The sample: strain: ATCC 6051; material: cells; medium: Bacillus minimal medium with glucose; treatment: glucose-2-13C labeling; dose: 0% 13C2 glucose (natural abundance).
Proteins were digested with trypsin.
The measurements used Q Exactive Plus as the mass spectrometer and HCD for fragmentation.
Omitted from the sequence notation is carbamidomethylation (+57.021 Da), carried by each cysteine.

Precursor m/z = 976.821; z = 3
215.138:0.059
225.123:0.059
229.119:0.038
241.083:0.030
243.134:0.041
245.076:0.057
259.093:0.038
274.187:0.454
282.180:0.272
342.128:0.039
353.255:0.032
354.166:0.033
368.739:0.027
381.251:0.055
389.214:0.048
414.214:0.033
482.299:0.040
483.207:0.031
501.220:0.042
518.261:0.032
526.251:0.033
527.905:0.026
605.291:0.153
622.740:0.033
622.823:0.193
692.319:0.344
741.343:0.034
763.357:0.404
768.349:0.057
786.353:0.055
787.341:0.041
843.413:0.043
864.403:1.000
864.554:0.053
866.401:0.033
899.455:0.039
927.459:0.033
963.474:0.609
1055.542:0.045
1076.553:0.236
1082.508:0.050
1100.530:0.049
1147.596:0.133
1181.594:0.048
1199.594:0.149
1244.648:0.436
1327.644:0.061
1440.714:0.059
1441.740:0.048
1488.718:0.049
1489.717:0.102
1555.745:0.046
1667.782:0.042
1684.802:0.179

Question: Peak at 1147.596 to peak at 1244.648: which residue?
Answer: The gap equals 97.052 and corresponds to proline (P), which has a residue mass of 97.053.

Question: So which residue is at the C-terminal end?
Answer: That is arginine (R).

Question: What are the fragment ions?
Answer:
864.403: y8
963.474: y9
274.187: y2
1244.648: y12
763.357: y7
692.319: y6
282.180: PAL internal
1076.553: y10
622.823: y12²⁺
1684.802: b14
605.291: y5
1199.594: b10
1147.596: y11
1327.644: b11
215.138: a2
225.123: b2-H2O
245.076: DE internal
768.349: b7-H2O
786.353: b7
381.251: PALV internal
1082.508: b9-H2O
1100.530: b9
1488.718: y14
389.214: y3
1181.594: b10-H2O
1555.745: b13
1667.782: b14-NH3
501.220: b4
243.134: b2
482.299: PALVT internal
342.128: DEP internal
259.093: EE internal
229.119: ID internal
354.166: b3-H2O
414.214: WVQ internal
518.261: y4
483.207: b4-H2O
241.083: EE-H2O internal

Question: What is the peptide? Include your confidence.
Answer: ELEEEGVKWVQIDEPALVTASSEDVR
Probability: 99%